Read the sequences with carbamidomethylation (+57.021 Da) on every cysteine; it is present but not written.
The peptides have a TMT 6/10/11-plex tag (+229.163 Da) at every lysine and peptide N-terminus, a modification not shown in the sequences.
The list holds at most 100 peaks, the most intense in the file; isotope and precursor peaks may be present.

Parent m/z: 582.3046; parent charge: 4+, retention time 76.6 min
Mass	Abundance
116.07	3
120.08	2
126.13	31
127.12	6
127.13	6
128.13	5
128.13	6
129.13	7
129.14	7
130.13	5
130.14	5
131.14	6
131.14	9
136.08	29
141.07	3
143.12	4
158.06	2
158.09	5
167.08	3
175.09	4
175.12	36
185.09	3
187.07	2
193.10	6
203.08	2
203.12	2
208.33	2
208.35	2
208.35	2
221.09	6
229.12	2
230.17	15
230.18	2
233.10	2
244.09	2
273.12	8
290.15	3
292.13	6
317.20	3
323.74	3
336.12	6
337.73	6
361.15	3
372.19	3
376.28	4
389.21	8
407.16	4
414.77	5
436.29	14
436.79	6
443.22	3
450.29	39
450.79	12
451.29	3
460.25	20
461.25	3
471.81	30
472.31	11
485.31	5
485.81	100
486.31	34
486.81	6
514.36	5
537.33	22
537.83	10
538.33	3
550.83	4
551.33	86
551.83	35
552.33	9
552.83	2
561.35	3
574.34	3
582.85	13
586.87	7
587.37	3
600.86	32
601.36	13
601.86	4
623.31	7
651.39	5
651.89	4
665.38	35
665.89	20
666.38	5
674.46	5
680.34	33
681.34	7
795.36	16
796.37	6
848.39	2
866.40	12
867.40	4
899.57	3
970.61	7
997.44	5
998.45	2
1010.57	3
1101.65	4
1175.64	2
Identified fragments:
  175.12 y1 +R
  290.15 y2 +D
  389.21 y3 +V
  460.25 y4 +A
  623.31 y5 +Y
  680.34 y6 +G
  795.36 y7 +D
  866.40 y8 +A
  997.44 y9 +M
  317.20 b1 +S
  674.46 b2 +K
  337.73 b2^2+
  414.77 b4^2+ +PG
  899.57 b5 +A
  450.29 b5^2+
  970.61 b6 +A
  485.81 b6^2+
  1101.65 b7 +M
  551.33 b7^2+
  600.86 b8^2+ +V
  665.38 b9^2+ +E
  158.09 y1-NH3
  273.12 y2-NH3
  372.19 y3-NH3
  443.22 y4-NH3
  848.39 y8-H2O
  175.09 int AM-CO
  187.07 int AD
  193.10 int GY-CO
  203.08 int AM
  221.09 int GY
  229.12 int VE
  244.09 int ADG
  292.13 int GYA
  336.12 int DGY
  407.16 int ADGY
  136.08 Y immonium
  230.17 intact tag
  126.13 reporter
  127.12 reporter
  127.13 reporter
  128.13 reporter
  128.13 reporter
  129.13 reporter
  129.14 reporter
  130.13 reporter
  130.14 reporter
  131.14 reporter
  131.14 reporter
  450.79 b5^2+ isotope
  451.29 b5^2+ 2nd isotope
  461.25 y4 isotope
  486.31 b6^2+ isotope
  486.81 b6^2+ 2nd isotope
  551.83 b7^2+ isotope
  552.33 b7^2+ 2nd isotope
  552.83 b7^2+ 3rd isotope
  601.36 b8^2+ isotope
  601.86 b8^2+ 2nd isotope
  665.89 b9^2+ isotope
  666.38 b9^2+ 2nd isotope
  681.34 y6 isotope
  796.37 y7 isotope
  867.40 y8 isotope
  998.45 y9 isotope
Match: SKPGAAMVEMADGYAVDR 99%
Share of listed intensity explained: 81%; Bonds covered: 16 of 17; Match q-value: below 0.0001; Organism: Homo sapiens; Measured neutral mass: 2325.189 Da; Residues whose order the peaks leave open: P3-G4

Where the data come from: The sample originates from Homo sapiens. Experimental condition: run type: fraction series; material: cells; fraction: 4. The protease here was trypsin. Spectra were acquired by HCD fragmentation; the instrument was Q Exactive HF.